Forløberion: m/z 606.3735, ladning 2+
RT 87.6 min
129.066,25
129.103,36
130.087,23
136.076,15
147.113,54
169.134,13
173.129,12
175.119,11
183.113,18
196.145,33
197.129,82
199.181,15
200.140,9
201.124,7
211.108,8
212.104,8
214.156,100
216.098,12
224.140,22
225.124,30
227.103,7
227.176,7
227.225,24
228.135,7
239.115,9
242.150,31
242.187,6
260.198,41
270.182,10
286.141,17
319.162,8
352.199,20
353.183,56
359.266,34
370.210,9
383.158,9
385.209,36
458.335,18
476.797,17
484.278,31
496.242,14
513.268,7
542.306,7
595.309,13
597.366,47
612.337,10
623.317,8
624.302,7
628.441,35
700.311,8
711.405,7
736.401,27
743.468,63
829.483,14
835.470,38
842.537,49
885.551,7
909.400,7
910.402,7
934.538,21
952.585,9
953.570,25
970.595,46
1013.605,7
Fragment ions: 214.156 a2, 743.468 y7, 353.183 b3-NH3, 147.113 y1, 842.537 y8, 597.366 precursor-H2O²⁺, 970.595 y9, 260.198 y2, 835.470 b8-H2O, 385.209 int. VDGL, 129.103 y1-H2O, 628.441 y6, 359.266 y3, 242.150 b2, 225.124 b2-NH3, 736.401 b7-H2O, 953.570 y9-NH3, 130.087 y1-NH3, 224.140 b2-H2O, 934.538 b9-H2O, 352.199 b3-H2O, 458.335 y4, 476.797 y9-H2O²⁺, 286.141 int. DGL, 270.182 int. GLV, 200.140 int. QV-CO, 952.585 y9-H2O, 370.210 b3, 623.317 b6-H2O, 228.135 int. QV, 624.302 b6-NH3, 242.187 y2-H2O
Candidate peptides:
1) QIQVDGLVVLK | 0.99
PTMs: none | Error: +3.2 ppm | Bonds covered: 8 of 10 | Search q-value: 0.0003 | Species: Danio rerio

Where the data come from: The sample was taken from Danio rerio. Proteins were digested with trypsin. Tandem mass spectra were obtained by HCD.